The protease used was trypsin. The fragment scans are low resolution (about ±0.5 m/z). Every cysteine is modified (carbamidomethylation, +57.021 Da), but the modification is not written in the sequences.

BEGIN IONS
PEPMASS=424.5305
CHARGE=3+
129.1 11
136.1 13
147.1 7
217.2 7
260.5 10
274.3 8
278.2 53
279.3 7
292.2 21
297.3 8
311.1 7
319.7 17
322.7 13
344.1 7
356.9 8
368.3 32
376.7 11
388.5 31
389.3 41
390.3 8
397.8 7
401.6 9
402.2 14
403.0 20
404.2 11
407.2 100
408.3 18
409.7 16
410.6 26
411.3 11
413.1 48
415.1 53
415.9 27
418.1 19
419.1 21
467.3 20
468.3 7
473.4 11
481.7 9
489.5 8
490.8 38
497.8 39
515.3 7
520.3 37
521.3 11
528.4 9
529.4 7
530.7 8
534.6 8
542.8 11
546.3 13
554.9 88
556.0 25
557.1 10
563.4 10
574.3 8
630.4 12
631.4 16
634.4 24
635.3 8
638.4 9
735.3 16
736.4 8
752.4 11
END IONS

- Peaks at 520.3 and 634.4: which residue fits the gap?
  A residue mass of 114.0, that of asparagine (N), matches the observed gap of 114.1.

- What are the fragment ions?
  147.1: y1+ +K
278.2: y2+ +M
407.2: y3+ +E
520.3: y4+ +I
634.4: y5+ +N
397.8: y6++ +C
490.8: y8++ +EG
554.9: y9++ +K
292.2: b2+ +YK
319.7: b5++ +EGC
752.4: b6+ +N
376.7: b6++
497.8: b8++ +IE
563.4: b9++ +M
129.1: y1-H2O+
136.1: imm Y
408.3: y3+ M+1
521.3: y4+ M+1
635.3: y5+ M+1

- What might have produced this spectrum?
  YKEGCNIEMK
Conf.: 0.99
Competing matches: n/a

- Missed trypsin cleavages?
  1 in total, after K2.

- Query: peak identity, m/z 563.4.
  At m/z 563.4: b9++, corresponding to the first 9 residues (YKEGCNIEM), charge 2+.

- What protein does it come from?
  Sushi, von Willebrand factor type A, EGF and pentraxin domain-containing protein 1 (A0A8W8JQB4), residues 441 to 450; it is shared, with other genes numbering 3.